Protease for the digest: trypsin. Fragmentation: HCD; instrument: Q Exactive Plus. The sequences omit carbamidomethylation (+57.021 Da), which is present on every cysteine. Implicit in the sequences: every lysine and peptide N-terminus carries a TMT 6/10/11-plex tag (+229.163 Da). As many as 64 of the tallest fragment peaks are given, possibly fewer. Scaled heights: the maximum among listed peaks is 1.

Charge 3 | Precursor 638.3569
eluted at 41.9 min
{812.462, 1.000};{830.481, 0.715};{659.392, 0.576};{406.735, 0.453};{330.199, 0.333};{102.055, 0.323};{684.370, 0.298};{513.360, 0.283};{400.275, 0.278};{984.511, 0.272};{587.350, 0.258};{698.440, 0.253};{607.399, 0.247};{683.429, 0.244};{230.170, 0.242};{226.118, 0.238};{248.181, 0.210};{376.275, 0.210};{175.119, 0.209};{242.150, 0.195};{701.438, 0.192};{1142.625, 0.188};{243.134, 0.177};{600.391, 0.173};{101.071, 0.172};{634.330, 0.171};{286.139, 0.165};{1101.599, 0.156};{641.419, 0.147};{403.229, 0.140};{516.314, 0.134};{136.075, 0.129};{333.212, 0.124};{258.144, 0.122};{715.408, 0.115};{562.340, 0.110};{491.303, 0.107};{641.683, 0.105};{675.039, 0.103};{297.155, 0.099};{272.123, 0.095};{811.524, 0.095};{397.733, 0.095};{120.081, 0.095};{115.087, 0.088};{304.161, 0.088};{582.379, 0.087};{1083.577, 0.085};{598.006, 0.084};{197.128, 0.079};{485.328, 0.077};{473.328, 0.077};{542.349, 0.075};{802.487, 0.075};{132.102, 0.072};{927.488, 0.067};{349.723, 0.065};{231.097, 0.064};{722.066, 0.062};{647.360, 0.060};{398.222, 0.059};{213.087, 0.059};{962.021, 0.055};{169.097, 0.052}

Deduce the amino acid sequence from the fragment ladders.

Precursor at m/z 638.3569 and 3+, hence neutral mass 1912.049 Da.

y-ion ladder, read starting at the C-terminus, from H2O plus a proton (19.018):
y1 175.119: +156.101 = R
y2 304.161: +129.042 = E
y3 403.229: +99.068 = V
y4 516.314: +113.085 = L/I
y5 587.350: +71.036 = A
y6 715.408: +128.058 = Q
y7 812.462: +97.054 = P
y8 927.488: +115.026 = D
y9 984.511: +57.023 = G
y10 1083.577: +99.066 = V
MH+ - last y ion: 829.48 = an open gap

b series, N-terminal residue first, counted from a proton (1.007):
b2 400.275: +399.268 = possibly A + V, or G + L/I, after taking off the terminal +229.16
b3 513.360: +113.085 = L/I
b4 600.391: +87.031 = S
b5 701.438: +101.047 = T
b6 830.481: +129.043 = E
b(n) 1101.599: +271.118 = possibly D + R

Putting the steps together: {399.268}LSTEVGDPQALVER. This is not a full sequence. L = Leu or Ile.

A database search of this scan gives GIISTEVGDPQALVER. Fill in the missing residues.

399.268 Da is [TMT6plex]-GI, whose residues add up to 399.268.
The whole peptide comes to 1912.047 Da, against 1912.049 measured.

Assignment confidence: very strong
Peak assignments: 101.071 = Q immonium, 102.055 = E immonium, 175.119 = y1+, 213.087 = DP internal, 226.118 = PQ internal, 230.170 = tag ion, 231.097 = TE internal, 272.123 = VGD internal, 286.139 = EVG internal, 297.155 = PQA internal, 304.161 = y2+, 397.733 = y7-H2O++, 398.222 = y7-NH3++, 400.275 = b2+, 403.229 = y3+, 406.735 = y7++, 513.360 = b3+, 516.314 = y4+, 582.379 = b4-H2O+, 587.350 = y5+, 600.391 = b4+, 683.429 = b5-H2O+, 701.438 = b5+, 715.408 = y6+, 802.487 = a6+, 812.462 = y7+, 830.481 = b6+, 927.488 = y8+, 984.511 = y9+, 1083.577 = y10+, 1101.599 = b9+